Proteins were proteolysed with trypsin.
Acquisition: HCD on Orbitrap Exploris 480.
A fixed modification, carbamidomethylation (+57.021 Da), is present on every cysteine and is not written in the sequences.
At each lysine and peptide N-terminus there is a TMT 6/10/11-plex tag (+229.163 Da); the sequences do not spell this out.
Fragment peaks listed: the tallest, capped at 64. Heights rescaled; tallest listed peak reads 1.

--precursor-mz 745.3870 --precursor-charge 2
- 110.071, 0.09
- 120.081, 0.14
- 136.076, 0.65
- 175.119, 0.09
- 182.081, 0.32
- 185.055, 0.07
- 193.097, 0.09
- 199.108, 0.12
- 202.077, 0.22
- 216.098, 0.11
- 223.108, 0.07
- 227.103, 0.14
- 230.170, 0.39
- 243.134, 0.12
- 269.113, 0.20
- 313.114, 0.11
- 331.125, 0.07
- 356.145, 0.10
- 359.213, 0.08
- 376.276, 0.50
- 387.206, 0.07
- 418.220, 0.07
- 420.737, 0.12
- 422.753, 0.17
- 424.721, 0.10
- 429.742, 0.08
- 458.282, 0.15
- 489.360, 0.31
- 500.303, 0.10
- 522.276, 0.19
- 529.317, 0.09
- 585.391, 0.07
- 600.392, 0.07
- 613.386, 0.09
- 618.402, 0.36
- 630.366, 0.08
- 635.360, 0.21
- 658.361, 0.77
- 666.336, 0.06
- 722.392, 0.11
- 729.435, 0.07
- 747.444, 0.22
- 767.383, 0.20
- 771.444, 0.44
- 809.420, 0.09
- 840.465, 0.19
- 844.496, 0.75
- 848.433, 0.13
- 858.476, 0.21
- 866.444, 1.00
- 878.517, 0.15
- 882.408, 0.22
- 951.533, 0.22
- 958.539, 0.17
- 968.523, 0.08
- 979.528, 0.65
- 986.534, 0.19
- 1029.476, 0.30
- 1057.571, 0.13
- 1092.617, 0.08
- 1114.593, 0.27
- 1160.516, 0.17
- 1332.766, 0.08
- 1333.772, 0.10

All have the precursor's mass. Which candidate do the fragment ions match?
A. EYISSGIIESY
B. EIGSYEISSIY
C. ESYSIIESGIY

A

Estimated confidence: almost certain
Ion assignments: 182.081: y(1) | 269.113: y(2) | 359.213: b(1) | 522.276: b(2) | 635.360: b(3) | 722.392: b(4) | 809.420: b(5) | 866.444: b(6) | 979.528: b(7) | 1092.617: b(8) | 848.433: b(6)-H2O | 951.533: a(7) | 136.076: imm. Y | 230.170: cleaved tag